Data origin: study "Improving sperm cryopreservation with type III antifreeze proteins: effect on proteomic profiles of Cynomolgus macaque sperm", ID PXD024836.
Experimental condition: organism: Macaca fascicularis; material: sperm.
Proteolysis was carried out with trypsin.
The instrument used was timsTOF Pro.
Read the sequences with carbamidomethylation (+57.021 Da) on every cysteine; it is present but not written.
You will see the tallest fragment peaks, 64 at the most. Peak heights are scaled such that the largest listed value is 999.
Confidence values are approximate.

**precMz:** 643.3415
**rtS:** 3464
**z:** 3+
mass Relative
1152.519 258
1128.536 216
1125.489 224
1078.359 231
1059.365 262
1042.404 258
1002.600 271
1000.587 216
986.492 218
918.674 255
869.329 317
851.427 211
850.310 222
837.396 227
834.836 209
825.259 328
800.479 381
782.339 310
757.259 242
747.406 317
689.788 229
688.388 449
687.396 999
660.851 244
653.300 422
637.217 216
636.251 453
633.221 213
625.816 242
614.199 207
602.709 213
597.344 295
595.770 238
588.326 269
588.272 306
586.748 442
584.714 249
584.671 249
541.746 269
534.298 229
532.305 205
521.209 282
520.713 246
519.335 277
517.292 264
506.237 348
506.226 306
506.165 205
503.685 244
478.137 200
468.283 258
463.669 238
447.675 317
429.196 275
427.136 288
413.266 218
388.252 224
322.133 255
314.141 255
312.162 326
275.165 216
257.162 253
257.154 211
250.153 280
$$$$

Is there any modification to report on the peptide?
Negative.

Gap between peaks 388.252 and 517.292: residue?
For a gap of 129.040, the match is glutamate (E), with residue mass 129.043.

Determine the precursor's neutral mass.
In daltons, 1927.003, from (m/z − 1.00728) × 3.

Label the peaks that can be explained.
275.165 y2 +QK | 388.252 y3 +L | 517.292 y4 +E | 588.326 y5 +A | 687.396 y6 +V | 800.479 y7 +I | 1000.587 y9 +TV | 851.427 y14 2+ | 653.300 b5 | 1128.536 b9 | 506.237 b8-H2O 2+

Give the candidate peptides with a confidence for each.
1. LLCEHQFTVIVAELQK: very high

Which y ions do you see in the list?
y2, y3, y4, y5, y6, y7, y9 and y14.

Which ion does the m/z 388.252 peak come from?
m/z 388.252: y3, the last 3 residues (LQK), charge 1+.

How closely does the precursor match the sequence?
The calculated m/z is 643.3485, so the error is -10.9 ppm.

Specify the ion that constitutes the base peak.
Assignment for m/z 687.396: y6, i.e. the last 6 residues (VAELQK), charge 1+.